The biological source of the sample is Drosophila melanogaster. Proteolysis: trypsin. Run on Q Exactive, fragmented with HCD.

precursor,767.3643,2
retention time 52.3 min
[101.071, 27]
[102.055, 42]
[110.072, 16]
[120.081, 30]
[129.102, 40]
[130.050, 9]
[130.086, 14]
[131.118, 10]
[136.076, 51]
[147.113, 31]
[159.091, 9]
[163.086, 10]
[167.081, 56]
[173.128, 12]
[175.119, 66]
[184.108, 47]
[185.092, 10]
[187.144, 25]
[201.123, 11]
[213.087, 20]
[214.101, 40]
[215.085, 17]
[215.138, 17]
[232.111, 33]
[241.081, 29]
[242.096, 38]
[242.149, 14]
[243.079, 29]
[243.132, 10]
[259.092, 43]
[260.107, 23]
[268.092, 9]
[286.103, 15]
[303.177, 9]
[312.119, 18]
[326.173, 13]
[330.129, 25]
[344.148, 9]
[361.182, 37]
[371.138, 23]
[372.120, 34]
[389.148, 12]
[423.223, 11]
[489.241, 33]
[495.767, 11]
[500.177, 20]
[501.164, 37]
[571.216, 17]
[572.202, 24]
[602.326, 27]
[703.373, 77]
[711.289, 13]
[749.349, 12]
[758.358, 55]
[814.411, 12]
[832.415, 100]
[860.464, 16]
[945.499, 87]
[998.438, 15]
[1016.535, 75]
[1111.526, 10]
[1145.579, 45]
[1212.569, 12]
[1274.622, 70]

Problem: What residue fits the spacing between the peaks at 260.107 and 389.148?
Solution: With a residue mass of 129.043, glutamate (E) matches the gap of 129.041.

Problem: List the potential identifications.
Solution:
  QMEEALETLQGER	very strong

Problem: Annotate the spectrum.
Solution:
a1: 101.07
immonium E: 102.06
y1: 175.12
TL-CO internal: 187.14
TL internal: 215.14
a2: 232.11
EE-H2O internal: 241.08
b2-H2O: 242.10
LQ internal: 242.15
b2-NH3: 243.08
LE internal: 243.13
EE internal: 259.09
b2: 260.11
EEA-H2O internal: 312.12
EEA internal: 330.13
y3: 361.18
b3-H2O: 371.14
b3-NH3: 372.12
b3: 389.15
y4: 489.24
b4-H2O: 500.18
b4-NH3: 501.16
b5-H2O: 571.22
b5-NH3: 572.20
y5: 602.33
y6: 703.37
p-H2O^2+: 758.36
y7-H2O: 814.41
y7: 832.42
y8: 945.50
y9: 1016.54
y10: 1145.58
y11: 1274.62

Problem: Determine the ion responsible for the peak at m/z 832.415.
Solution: m/z 832.415, ion y7, the last 7 residues (ETLQGER), charge 1+.

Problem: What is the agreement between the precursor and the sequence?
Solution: m/z calculated: 767.3643. Resulting error: 0.0 ppm.